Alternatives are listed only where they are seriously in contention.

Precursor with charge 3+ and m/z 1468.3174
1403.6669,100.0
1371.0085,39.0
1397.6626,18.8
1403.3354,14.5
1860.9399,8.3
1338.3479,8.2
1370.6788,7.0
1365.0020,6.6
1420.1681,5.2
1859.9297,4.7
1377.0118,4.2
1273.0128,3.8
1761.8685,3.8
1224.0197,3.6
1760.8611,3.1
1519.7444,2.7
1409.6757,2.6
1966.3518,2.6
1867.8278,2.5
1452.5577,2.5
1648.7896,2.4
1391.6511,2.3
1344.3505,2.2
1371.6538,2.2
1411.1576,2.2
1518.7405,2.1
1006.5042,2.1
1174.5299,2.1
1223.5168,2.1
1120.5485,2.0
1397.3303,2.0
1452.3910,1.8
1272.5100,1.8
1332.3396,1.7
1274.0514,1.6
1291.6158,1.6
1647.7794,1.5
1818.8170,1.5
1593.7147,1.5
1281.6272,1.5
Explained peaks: 1272.5100: y16++, 1006.5042: b7+, 1120.5485: b8+, 1291.6158: b10+, 1518.7405: b12+, 1647.7794: b13+, 1760.8611: b14+, 1859.9297: b15+, 1223.5168: y16-H3PO4++, 1224.0197: y16-H3PO4++ isotope, 1273.0128: y16++ isotope, 1519.7444: b12+ isotope, 1648.7896: b13+ isotope, 1761.8685: b14+ isotope, 1860.9399: b15+ isotope
Interpretation: (+229.16)-EQGGLYENGNNIEIVGEENIES(+79.97)DIS(+79.97)S(+79.97)K(+229.16)DT(+79.97)NK(+229.16)
Confidence: 50%

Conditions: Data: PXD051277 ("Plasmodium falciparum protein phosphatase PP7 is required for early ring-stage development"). The sample material stems from Plasmodium falciparum 3D7. Sample details: strain: 3D7 DiCre PP7-HA:loxP; material: schizonts (saponin-lysed parasite pellet); medium: RPMI 1640 with Albumax II in human erythrocytes; extract: SMOAC phosphopeptide enrichment, basic reversed-phase fractionation; tmt channels: vehicle (DMSO) vs rapamycin-induced PP7 disruption, 5 each; fraction: fraction 4. The enzyme used for digestion was trypsin. These are CID spectra acquired on Orbitrap Eclipse.